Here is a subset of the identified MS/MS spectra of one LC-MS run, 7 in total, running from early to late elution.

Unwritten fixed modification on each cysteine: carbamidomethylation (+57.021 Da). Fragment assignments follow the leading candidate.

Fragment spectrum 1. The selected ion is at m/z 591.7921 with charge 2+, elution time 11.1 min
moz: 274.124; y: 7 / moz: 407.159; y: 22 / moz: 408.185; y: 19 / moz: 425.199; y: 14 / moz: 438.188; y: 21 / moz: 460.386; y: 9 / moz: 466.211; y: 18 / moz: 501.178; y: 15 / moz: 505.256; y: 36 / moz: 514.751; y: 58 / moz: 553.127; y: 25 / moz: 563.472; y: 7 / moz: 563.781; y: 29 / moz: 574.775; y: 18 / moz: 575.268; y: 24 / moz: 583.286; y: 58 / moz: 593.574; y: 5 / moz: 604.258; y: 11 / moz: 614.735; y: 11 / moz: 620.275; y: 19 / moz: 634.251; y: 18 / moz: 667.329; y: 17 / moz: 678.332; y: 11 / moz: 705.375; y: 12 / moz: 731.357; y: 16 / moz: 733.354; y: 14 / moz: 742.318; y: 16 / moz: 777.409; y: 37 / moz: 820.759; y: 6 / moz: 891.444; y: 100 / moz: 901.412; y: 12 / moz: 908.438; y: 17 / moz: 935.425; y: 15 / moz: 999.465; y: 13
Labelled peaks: y6 = 678.33 | y7 +V = 777.41 | y8 +N = 891.44 | y9++ +H = 514.75 | b5 = 505.26 | b6 +D = 620.28 | b7 +L = 733.35 | precursor-NH3++ = 583.29
Interpretation: GPHNVDLSSEK
Reliability: 0.99
Close rivals: none in contention
Monoisotopic mass: 1181.5677 Da; Mass error: +1.7 ppm

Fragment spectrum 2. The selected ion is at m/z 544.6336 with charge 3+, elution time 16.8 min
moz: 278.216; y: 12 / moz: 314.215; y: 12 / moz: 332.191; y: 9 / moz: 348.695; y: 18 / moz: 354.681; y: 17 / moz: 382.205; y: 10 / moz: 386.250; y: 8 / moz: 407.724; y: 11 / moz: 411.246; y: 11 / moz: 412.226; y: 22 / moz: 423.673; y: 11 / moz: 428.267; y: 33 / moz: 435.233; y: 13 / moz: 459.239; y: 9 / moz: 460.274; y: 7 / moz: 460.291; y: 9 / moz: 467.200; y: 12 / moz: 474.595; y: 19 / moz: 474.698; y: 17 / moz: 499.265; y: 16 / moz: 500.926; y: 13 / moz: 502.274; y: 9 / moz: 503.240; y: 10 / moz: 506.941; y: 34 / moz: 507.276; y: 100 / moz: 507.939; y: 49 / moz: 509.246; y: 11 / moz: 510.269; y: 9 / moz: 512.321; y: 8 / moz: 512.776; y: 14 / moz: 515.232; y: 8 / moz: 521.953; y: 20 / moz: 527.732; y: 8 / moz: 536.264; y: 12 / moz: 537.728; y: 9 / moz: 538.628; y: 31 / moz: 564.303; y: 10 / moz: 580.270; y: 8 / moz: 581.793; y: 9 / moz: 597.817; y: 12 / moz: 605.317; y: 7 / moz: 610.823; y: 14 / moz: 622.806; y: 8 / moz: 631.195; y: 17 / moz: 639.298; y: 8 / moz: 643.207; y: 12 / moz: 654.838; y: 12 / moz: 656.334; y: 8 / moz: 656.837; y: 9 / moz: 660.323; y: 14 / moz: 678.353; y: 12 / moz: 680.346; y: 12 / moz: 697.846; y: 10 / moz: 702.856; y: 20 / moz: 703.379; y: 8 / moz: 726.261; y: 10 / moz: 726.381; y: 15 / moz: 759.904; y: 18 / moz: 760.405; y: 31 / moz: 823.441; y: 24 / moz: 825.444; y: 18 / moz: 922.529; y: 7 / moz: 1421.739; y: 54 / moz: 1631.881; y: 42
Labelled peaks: y4 = 460.29 | y6 +HE = 726.38 | y7 +P = 823.44 | y7++ = 412.23 | y8 +V = 922.53 | y11++ +GQS = 597.82 | y12++ +N = 654.84 | y13 +L = 1421.74 | y14++ +P = 759.90 | y14+++ = 506.94 | y13-NH3++ = 702.86 | precursor-H2O+++ = 538.63 | precursor = 1631.88 | internal PLNGQ = 510.27 | y14++ isotope = 760.41
Interpretation: IPLNGQSVPHEQKGK
Reliability: 0.99
Close rivals: none in contention
Monoisotopic mass: 1630.8791 Da; Mass error: -0.1 ppm

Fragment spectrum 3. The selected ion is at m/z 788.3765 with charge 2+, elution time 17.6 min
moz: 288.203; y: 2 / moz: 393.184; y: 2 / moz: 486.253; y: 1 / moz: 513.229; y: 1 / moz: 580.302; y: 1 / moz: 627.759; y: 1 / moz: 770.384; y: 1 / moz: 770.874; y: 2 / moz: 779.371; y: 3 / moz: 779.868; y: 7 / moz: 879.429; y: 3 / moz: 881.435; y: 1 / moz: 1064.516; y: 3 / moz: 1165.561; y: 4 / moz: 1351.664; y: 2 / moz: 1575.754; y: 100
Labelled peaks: y2 +IR = 288.20 | y4 +YE = 580.30 | y7 +NGQ = 879.43 | y9 +NA = 1064.52 | y10 +T = 1165.56 | y12 +SV = 1351.66 | b4-H2O = 393.18 | precursor-H2O++ = 779.37 | precursor-NH3++ = 779.87 | precursor = 1575.75
Interpretation: HSSVTNANGQYEIR
Reliability: 0.90
Close rivals: none in contention
Monoisotopic mass: 1574.7437 Da; Mass error: -3.4 ppm

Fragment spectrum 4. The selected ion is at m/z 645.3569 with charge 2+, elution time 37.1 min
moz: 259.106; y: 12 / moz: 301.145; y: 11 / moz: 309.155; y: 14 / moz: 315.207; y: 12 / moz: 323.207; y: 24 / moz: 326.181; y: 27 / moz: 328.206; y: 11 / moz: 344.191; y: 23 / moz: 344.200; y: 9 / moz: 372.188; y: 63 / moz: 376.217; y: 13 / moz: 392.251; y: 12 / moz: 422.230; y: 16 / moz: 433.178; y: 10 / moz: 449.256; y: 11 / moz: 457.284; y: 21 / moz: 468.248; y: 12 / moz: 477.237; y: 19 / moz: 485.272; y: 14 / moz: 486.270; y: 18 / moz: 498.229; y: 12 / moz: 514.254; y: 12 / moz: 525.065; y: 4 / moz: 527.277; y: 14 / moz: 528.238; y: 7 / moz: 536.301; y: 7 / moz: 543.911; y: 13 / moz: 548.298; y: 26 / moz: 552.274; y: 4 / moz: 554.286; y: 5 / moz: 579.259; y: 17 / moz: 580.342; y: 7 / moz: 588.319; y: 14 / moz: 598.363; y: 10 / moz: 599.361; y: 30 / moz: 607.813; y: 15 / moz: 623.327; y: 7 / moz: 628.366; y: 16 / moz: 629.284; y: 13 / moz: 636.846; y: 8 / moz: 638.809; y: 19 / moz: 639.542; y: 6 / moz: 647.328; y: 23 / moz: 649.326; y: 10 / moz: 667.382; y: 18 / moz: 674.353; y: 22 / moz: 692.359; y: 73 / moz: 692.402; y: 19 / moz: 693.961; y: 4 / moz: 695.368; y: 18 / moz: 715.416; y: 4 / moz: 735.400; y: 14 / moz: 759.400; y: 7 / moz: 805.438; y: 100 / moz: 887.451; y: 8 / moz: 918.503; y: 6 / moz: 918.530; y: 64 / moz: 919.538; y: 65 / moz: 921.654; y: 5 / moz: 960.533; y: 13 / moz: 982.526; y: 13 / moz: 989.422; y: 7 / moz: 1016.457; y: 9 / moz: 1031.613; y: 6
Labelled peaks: y4 = 376.22 | y6 +TA = 548.30 | y8 +SG = 692.36 | y9 +I = 805.44 | y10 +L = 918.53 | y11 +I = 1031.61 | b3 +GSN = 259.11 | b4 +I = 372.19 | b5 +L = 485.27 | b6 +I = 598.36 | y8-H2O = 674.35 | b5-NH3 = 468.25 | b6-H2O = 580.34 | b7-H2O = 667.38 | a4 = 344.19 | precursor-NH3++ = 636.85 | y10 isotope = 919.54
Interpretation: GSNILISGTAGTAK
Reliability: 0.90
Close rivals: none in contention
Monoisotopic mass: 1288.6987 Da; Mass error: +0.4 ppm

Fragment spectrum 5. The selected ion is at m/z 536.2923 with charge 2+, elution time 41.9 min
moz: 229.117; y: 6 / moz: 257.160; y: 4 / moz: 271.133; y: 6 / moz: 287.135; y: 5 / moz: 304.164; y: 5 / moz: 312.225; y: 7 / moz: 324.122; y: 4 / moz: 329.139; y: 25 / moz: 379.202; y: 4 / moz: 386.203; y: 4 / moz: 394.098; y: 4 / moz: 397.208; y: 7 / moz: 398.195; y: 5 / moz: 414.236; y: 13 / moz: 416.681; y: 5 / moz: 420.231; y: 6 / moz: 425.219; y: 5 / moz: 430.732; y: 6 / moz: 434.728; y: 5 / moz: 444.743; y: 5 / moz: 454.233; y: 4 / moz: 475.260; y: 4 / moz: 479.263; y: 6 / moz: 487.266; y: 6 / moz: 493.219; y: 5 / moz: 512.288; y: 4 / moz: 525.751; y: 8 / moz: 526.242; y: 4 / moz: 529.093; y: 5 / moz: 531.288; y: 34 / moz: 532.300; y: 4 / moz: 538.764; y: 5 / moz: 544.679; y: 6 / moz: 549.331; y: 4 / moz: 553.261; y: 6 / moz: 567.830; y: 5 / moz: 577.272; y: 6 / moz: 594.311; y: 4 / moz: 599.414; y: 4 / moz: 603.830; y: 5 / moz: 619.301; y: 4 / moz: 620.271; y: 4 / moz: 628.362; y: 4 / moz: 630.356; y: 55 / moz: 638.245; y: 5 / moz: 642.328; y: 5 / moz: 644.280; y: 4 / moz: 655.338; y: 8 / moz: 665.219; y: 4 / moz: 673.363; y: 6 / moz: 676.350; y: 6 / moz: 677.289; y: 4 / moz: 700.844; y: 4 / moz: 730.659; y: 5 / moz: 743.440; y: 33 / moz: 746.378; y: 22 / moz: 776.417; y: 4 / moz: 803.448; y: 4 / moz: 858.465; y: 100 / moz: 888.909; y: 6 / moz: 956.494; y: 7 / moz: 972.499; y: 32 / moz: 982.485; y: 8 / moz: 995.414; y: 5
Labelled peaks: y2 +ER = 304.16 | y4 +NL = 531.29 | y5 +V = 630.36 | y6 +I = 743.44 | y7 +D = 858.47 | y8 +N = 972.50 | b6 = 655.34 | y2-NH3 = 287.14 | internal DI = 229.12
Interpretation: VNDIVNLER
Reliability: 0.99
Close rivals: none in contention
Monoisotopic mass: 1070.5720 Da; Mass error: -1.8 ppm

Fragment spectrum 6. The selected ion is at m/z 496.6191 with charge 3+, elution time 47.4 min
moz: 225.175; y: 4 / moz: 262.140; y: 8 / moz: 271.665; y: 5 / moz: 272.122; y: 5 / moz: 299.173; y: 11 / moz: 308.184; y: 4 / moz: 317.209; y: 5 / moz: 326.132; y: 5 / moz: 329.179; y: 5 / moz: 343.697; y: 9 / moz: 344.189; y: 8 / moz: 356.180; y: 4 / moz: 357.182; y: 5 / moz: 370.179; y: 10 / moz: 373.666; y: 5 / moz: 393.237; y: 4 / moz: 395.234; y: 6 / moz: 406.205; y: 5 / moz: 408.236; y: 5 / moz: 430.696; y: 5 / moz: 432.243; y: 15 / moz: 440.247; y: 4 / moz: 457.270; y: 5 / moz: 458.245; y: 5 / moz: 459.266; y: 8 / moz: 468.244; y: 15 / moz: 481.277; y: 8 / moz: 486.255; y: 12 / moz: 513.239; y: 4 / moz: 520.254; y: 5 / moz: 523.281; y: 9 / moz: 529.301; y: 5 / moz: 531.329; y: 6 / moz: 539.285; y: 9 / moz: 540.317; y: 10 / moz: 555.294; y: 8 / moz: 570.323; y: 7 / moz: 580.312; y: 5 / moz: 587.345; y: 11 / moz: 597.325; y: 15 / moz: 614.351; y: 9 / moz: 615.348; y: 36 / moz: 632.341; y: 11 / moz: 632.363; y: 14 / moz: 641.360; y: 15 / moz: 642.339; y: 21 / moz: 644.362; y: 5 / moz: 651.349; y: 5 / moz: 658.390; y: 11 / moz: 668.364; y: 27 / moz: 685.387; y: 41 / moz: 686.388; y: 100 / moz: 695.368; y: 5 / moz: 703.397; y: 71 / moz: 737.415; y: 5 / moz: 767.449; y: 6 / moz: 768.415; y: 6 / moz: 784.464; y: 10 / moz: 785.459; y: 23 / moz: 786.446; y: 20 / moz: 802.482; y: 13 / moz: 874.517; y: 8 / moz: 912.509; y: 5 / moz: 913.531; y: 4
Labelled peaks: y4 = 432.24 | y6 +SI = 632.36 | y7 +A = 703.40 | y8 +V = 802.48 | b3 +KTN = 344.19 | b4 +L = 457.27 | b6 +TG = 615.35 | b7 +A = 686.39 | b7++ = 343.70 | b8 +V = 785.46 | b8++ = 393.24 | y6-H2O = 614.35 | y7-H2O = 685.39 | y8-H2O = 784.46 | y10-H2O = 912.51 | b4-NH3 = 440.25 | b5-H2O = 540.32 | b6-H2O = 597.33 | b6-H2O++ = 299.17 | b7-H2O = 668.36 | b8-H2O = 767.45 | b8-NH3 = 768.42 | a7 = 658.39
Interpretation: KTNLTGAVASIDVAK
Reliability: 0.99
Close rivals: none in contention
Monoisotopic mass: 1486.8355 Da; Mass error: -0.0 ppm

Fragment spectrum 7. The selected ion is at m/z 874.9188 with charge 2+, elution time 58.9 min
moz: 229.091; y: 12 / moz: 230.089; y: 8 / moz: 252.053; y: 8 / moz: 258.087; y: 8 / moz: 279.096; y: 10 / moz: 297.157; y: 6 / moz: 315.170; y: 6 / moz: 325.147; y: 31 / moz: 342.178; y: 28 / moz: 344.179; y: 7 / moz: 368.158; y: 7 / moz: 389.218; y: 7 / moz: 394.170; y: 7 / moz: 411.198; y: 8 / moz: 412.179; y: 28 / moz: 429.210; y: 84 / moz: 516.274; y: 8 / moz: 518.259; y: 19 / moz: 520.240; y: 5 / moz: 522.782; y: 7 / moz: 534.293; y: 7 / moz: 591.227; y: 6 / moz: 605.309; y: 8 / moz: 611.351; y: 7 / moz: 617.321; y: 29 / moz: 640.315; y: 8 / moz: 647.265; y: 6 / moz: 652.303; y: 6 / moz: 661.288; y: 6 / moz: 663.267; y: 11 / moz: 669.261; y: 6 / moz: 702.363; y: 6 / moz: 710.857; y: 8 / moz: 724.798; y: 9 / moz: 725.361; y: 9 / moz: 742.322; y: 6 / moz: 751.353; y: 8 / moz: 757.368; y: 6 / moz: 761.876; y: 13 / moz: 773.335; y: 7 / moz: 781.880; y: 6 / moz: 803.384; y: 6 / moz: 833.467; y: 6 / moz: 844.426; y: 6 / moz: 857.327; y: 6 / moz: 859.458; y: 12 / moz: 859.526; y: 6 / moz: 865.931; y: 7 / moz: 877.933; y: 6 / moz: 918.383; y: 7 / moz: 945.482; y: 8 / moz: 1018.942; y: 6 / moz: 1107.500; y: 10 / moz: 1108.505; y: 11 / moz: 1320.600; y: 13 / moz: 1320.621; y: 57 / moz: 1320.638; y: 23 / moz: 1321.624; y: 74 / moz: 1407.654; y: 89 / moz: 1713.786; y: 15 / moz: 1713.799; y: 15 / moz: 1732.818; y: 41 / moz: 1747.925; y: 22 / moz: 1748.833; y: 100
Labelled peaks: y3 +NQK = 389.22 | y4 +E = 518.26 | y5 +V = 617.32 | y7 +EI = 859.46 | y11 = 1320.62 | y12 +S = 1407.65 | b2 +NN = 229.09 | b3 +L = 342.18 | b4 +S = 429.21 | y11-NH3++ = 652.30 | b3-NH3 = 325.15 | b4-H2O = 411.20 | b4-NH3 = 412.18 | b6-NH3 = 669.26 | precursor = 1748.83 | internal PCGFE = 591.23 | y11 isotope = 1321.62
Interpretation: NNLSPCGFEIVENQK
Reliability: 0.99
Close rivals: none in contention
Monoisotopic mass: 1747.8199 Da; Mass error: +1.8 ppm

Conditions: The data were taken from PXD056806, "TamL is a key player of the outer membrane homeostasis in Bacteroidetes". Biological source: Flavobacterium johnsoniae. Peptides were produced with trypsin as the protease. Mass spectrometer: timsTOF Pro.